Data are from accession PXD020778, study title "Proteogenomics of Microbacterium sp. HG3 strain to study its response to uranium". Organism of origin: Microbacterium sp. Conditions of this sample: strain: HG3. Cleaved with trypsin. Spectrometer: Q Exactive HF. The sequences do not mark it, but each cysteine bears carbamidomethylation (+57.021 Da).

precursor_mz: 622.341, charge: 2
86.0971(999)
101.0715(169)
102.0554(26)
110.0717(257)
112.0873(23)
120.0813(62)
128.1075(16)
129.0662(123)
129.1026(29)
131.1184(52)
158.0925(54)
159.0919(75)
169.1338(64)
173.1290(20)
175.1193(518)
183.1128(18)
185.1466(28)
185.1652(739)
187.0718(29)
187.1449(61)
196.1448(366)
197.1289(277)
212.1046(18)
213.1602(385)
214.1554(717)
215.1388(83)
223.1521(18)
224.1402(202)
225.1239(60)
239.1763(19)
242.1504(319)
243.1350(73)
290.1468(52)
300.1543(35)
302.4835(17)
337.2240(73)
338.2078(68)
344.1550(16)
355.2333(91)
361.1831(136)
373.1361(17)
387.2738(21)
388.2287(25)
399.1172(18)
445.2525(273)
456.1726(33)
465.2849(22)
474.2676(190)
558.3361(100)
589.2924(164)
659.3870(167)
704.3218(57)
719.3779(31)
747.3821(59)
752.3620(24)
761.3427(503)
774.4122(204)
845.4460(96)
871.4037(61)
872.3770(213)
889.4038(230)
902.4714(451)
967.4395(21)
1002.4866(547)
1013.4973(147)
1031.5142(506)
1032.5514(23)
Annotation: {"175.1193": "y1 +R", "388.2287": "y4 +GGV", "445.2525": "y5 +G", "558.3361": "y6 +I", "659.3870": "y7 +T", "774.4122": "y8 +D", "845.4460": "y9 +A", "902.4714": "y10 +G", "1031.5142": "y11 +E", "213.1602": "b2 +VL", "158.0925": "y1-NH3", "1013.4973": "y11-H2O", "185.1652": "a2", "101.0715": "internal GA-CO", "129.0662": "internal GA", "187.0718": "internal EG", "187.1449": "internal TI-CO", "197.1289": "internal TI-H2O", "215.1388": "internal TI", "225.1239": "internal LE-H2O", "243.1350": "internal LE", "300.1543": "internal LEG", "373.1361": "internal EGAD", "86.0971": "immonium L/I", "102.0554": "immonium E", "112.0873": "immonium R-NH3"}
Matches: {"VLEGADTIGGGVR": 0.90}
Molecular formula: C52H90N16O19 | Bond coverage: 9 of 12 | Measured neutral mass: 1242.667 Da | Stretches of unproven order: V1-L2, G10-V12
Probable second peptide in the scan: QILQGDDIADR/2 at m/z 622.32, with b2 242.1504, y2 290.1468, b3 355.2333, y3 361.1831, y4 474.2676, y5 589.2924, y6 704.3218, y7 761.3427, y8 889.4038, y9 1002.4866